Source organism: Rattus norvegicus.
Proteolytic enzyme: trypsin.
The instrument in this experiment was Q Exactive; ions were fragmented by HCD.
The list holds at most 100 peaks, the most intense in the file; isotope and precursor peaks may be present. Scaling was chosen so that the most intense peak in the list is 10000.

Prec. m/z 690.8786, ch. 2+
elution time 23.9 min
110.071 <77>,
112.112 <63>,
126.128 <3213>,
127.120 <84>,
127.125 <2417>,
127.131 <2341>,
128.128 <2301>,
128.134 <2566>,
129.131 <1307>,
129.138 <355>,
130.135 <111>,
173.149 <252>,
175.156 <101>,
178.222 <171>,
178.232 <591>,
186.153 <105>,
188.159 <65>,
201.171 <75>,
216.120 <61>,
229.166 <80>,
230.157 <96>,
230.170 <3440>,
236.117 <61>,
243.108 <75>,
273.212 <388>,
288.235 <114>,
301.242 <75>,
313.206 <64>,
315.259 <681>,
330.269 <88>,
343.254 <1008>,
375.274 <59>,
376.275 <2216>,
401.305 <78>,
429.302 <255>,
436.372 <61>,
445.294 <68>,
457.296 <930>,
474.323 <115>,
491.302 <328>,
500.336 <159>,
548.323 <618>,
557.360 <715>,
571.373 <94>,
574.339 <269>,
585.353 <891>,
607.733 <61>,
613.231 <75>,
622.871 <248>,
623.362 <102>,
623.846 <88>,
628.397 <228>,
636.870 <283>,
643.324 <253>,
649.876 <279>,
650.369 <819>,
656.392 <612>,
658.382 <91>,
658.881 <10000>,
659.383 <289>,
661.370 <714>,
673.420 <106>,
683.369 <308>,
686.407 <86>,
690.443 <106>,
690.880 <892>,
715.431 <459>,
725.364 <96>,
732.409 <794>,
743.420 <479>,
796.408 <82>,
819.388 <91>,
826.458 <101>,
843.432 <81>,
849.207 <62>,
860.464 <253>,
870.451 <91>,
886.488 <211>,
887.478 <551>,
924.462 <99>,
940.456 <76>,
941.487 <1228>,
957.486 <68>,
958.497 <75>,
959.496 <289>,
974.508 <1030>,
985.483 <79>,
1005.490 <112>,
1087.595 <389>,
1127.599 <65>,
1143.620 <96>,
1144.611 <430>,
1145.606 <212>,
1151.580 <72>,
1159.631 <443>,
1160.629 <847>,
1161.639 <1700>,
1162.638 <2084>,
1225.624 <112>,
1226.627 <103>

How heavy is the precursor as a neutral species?
Neutral mass = 2 × (m/z − 1.00728) = 1379.743 Da.

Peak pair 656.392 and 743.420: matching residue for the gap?
Spacing 87.028 -> serine (S), residue mass 87.032.

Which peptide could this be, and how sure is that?
(+229.16)-LNQASM(+15.99)DK(+229.16) 0.99

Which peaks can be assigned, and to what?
{"658.881": "parent-64^2", "230.170": "intact tag", "126.128": "reporter ion", "128.134": "reporter ion", "127.125": "reporter ion", "127.131": "reporter ion", "128.128": "reporter ion", "376.275": "y1", "129.131": "reporter ion", "941.487": "b7-64", "974.508": "y7-64", "343.254": "b1", "457.296": "b2", "690.880": "parent^2", "585.353": "b3", "732.409": "y5-64", "557.360": "a3", "661.370": "y4-64", "315.259": "a1", "656.392": "b4", "743.420": "b5", "715.431": "a5", "129.138": "reporter ion", "491.302": "y2", "659.383": "parent-64^2 iso1", "574.339": "y3-64", "429.302": "a2", "860.464": "y6-64", "628.397": "a4", "1005.490": "b7", "130.135": "reporter ion", "826.458": "b6-64", "924.462": "y6", "725.364": "y4", "127.120": "reporter ion", "796.408": "y5"}

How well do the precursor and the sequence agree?
With a calculated m/z of 690.8815, the error comes to -4.2 ppm.

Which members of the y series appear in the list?
y1, y2, y4, y5 and y6.

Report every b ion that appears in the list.
b1, b2, b3, b4, b5 and b7.